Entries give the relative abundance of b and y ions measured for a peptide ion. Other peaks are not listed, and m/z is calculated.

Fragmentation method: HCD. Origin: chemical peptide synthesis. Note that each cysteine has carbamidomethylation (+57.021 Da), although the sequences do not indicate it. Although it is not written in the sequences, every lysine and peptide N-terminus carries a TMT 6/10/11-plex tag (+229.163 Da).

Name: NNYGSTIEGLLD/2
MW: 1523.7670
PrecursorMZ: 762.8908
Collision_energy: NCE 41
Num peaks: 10
247.129 14 y2
344.213 14 b1
458.256 53 b2
621.319 35 b3
678.341 44 b4
765.373 54 b5
866.421 100 b6
979.505 26 b7
1108.547 39 b8
1165.569 52 b9

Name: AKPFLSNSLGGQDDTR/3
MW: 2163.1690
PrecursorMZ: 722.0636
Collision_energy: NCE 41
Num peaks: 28
175.119 18 y1
276.167 100 y2
301.207 15 b1
329.736 16 b2²⁺
378.263 2 b3²⁺
391.194 13 y3
451.797 24 b4²⁺
506.221 2 y4
508.339 14 b5²⁺
551.855 14 b6²⁺
608.876 21 b7²⁺
652.392 15 b8²⁺
658.465 12 b2
691.301 4 y6
708.934 2 b9²⁺
737.445 3 b10²⁺
748.322 20 y7
765.956 1 b11²⁺
861.406 5 y8
902.586 4 b4
948.438 6 y9
1015.670 2 b5
1062.481 3 y10
1149.513 7 y11
1216.745 2 b7
1262.597 3 y12
1409.666 1 y13
1506.718 8 y14

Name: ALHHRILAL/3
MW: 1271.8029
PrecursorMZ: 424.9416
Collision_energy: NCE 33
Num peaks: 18
132.102 48 y1
203.139 17 y2
276.179 9 b3²⁺
301.207 34 b1
344.708 4 b4²⁺
361.737 21 y6²⁺
414.291 84 b2
422.759 100 b5²⁺
430.267 6 y7²⁺
479.301 57 b6²⁺
535.843 94 b7²⁺
551.350 36 b3
571.361 61 b8²⁺
585.408 21 y5
688.409 3 b4
722.467 40 y6
859.526 2 y7
957.594 2 b6

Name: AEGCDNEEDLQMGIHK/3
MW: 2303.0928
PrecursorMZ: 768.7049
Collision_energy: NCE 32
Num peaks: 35
257.171 55 y2²⁺
301.207 11 b1
313.713 7 y3²⁺
342.224 21 y4²⁺
376.276 61 y1
407.744 27 y5²⁺
430.250 15 b2
471.773 6 y6²⁺
487.271 7 b3
513.335 100 y2
528.315 18 y7²⁺
585.829 5 y8²⁺
626.419 17 y3
647.302 21 b4
650.350 4 y9²⁺
683.440 73 y4
771.893 4 y11²⁺
814.481 57 y5
829.406 1 y12²⁺
876.372 24 b6
937.932 3 y14²⁺
942.539 14 y6
964.919 5 b15²⁺
1002.454 1 y15²⁺
1005.414 22 b7
1055.623 4 y7
1134.457 15 b8
1170.650 5 y8
1249.484 68 b9
1299.693 2 y9
1362.568 21 b10
1490.627 10 b11
1621.667 3 b12
1678.689 4 b13
1791.773 2 b14

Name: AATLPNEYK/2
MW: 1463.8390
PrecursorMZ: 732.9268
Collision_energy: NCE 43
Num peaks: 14
301.207 58 b1
372.244 67 b2
376.276 38 y1
473.292 100 b3
539.339 27 y2
586.376 27 b4
668.382 8 y3
782.425 7 y4
797.472 3 b6
879.477 36 y5
926.514 3 b7
992.561 3 y6
1093.609 1 y7
1164.646 2 y8

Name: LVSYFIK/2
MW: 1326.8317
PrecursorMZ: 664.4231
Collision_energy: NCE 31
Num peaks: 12
343.254 100 b1
376.276 61 y1
442.323 78 b2
489.360 32 y2
529.355 33 b3
636.428 45 y3
692.418 34 b4
799.492 30 y4
839.486 38 b5
886.524 90 y5
952.570 31 b6
985.592 82 y6

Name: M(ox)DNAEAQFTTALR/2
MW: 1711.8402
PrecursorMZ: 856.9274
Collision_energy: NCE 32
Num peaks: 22
175.119 100 y1
288.203 9 y2
359.240 18 y3
377.206 16 b1
460.288 17 y4
492.233 27 b2
561.336 16 y5
606.275 9 b3
677.313 10 b4
708.404 18 y6
806.355 27 b5
836.462 17 y7
877.392 16 b6
907.500 66 y8
1005.451 20 b7
1036.542 24 y9
1107.579 25 y10
1152.519 7 b8
1221.622 85 y11
1253.567 3 b9
1336.649 45 y12
1354.615 2 b10

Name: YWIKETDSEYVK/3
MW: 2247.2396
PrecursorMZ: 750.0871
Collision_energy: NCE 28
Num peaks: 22
376.276 15 y1
393.234 13 b1
475.344 10 y2
525.331 7 b4²⁺
579.313 6 b2
589.852 17 b5²⁺
638.407 11 y3
640.376 9 b6²⁺
692.397 5 b3
697.890 100 b7²⁺
741.406 9 b8²⁺
767.450 4 y4
778.932 12 y9²⁺
805.927 19 b9²⁺
835.474 7 y10²⁺
854.482 33 y5
887.459 11 b10²⁺
928.514 15 y11²⁺
936.993 8 b11²⁺
969.509 4 y6
1070.557 4 y7
1199.599 2 y8

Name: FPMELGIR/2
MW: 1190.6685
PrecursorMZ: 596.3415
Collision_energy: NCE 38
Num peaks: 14
175.119 68 y1
288.203 4 y2
345.224 7 y3
377.239 92 b1
408.226 3 y7²⁺
458.309 54 y4
474.291 4 b2
605.332 16 b3
718.392 7 y6
734.374 51 b4
815.444 100 y7
847.459 11 b5
904.480 37 b6
1017.564 9 b7

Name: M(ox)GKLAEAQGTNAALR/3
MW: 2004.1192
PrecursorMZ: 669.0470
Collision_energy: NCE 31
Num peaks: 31
175.119 100 y1
288.203 5 y2
359.240 7 y3
377.206 13 b1
396.246 12 b3²⁺
415.728 3 y8²⁺
430.277 6 y4
434.227 2 b2
451.246 2 y9²⁺
452.788 22 b4²⁺
488.307 39 b5²⁺
544.320 12 y5
552.828 81 b6²⁺
588.347 35 b7²⁺
645.368 13 y6
652.376 49 b8²⁺
680.887 14 b9²⁺
702.389 52 y7
731.410 12 b10²⁺
786.457 9 y13²⁺
788.432 22 b11²⁺
814.968 67 y14²⁺
823.950 30 b12²⁺
830.448 33 y8
859.469 68 b13²⁺
901.485 68 y9
916.011 32 b14²⁺
1030.528 32 y10
1101.565 21 y11
1104.649 2 b6
1214.649 9 y12

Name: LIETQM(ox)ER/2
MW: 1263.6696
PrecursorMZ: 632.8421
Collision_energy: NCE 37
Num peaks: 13
175.119 100 y1
304.162 24 y2
343.254 88 b1
451.197 2 y3
456.338 52 b2
585.381 88 b3
680.303 9 y5
686.429 45 b4
809.346 8 y6
814.487 55 b5
922.430 13 y7
961.523 6 b6
1090.565 7 b7

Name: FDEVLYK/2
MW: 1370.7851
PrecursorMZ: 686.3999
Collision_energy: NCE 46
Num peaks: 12
376.276 39 y1
377.239 22 b1
492.266 100 b2
539.339 24 y2
621.308 91 b3
652.423 12 y3
720.377 27 b4
751.492 3 y4
833.461 8 b5
880.534 2 y5
995.561 1 y6
996.524 1 b6

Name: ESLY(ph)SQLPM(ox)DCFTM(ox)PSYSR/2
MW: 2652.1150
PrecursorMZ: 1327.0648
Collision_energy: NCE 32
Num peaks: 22
175.119 15 y1
262.151 10 y2
359.213 41 b1
425.214 7 y3
446.245 24 b2
512.246 4 y4
559.329 28 b3
609.299 56 y5
756.334 9 y6
802.359 27 b4
857.382 6 y7
889.391 11 b5
1004.451 3 y8
1017.449 53 b6
1130.533 100 b7
1164.481 26 y9
1227.586 3 b8
1279.508 5 y10
1374.621 2 b9
1489.648 12 b10
1523.596 19 y12
1636.680 4 y13

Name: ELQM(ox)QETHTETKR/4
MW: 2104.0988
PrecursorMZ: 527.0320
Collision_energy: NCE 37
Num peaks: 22
175.119 13 y1
317.216 11 y3²⁺
334.196 9 y6³⁺
359.213 38 b1
367.879 8 y7³⁺
381.737 6 y4²⁺
432.261 33 y5²⁺
472.297 75 b2
500.790 49 y6²⁺
502.591 2 y10³⁺
551.314 100 y7²⁺
600.355 79 b3
615.836 79 y8²⁺
633.424 3 y3
644.336 2 b12³⁺
679.865 43 y9²⁺
747.391 11 b4
753.383 10 y10²⁺
762.467 3 y4
863.515 6 y5
875.449 3 b5
1004.492 2 b6